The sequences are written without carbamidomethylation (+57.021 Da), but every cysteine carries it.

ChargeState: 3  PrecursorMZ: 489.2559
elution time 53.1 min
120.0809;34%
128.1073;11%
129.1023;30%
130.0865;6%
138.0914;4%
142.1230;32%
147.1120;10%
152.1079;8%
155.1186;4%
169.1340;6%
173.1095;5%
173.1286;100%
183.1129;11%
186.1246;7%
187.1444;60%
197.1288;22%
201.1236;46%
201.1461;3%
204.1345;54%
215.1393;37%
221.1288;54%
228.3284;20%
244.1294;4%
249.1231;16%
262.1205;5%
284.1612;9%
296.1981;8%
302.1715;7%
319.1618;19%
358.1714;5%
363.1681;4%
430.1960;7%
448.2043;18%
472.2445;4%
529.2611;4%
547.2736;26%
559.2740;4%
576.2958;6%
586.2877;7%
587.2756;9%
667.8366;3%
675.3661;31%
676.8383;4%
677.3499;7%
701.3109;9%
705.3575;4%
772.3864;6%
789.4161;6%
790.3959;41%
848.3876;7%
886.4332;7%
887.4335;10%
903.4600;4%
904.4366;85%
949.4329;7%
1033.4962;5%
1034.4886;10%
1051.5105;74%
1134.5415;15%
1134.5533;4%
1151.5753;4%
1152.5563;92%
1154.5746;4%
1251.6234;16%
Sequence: TITVEFLDTQGNK [0.90]
Mods: none
Calculated monoisotopic mass: 1464.7460 Da
Error: -0.1 ppm
Explained intensity: 36%
Bonds covered: 4 of 12
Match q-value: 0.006
Taxon: Kingella kingae
Precursor neutral mass: 1464.746 Da
Order not shown by the fragments: T1-I2, T3-V4, E5-D8, T9-N12
Ions assigned: 147.1120 -> y1 | 547.2736 -> y5 | 1051.5105 -> y9 | 1251.6234 -> y11 | 215.1393 -> b2 | 129.1023 -> y1-H2O | 130.0865 -> y1-NH3 | 244.1294 -> y2-NH3 | 904.4366 -> y8-H2O | 1033.4962 -> y9-H2O | 1034.4886 -> y9-NH3 | 197.1288 -> b2-H2O | 187.1444 -> a2 | 120.0809 -> immonium F
Further peaks fit a co-eluting peptide: ITVTFNNKVEDGK (3+, m/z 488.93): 204.1345 -> y2 | 319.1618 -> y3 | 448.2043 -> y4 | 675.3661 -> y6 | 789.4161 -> y7 | 903.4600 -> y8 | 1151.5753 -> y10

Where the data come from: Species of origin: Kingella kingae PYKK081. Conditions of this sample: strain: KK03; genotype: wild type; material: purified type IV pili; medium: chocolate agar. Digested with trypsin. Source instrument: Orbitrap Exploris 480.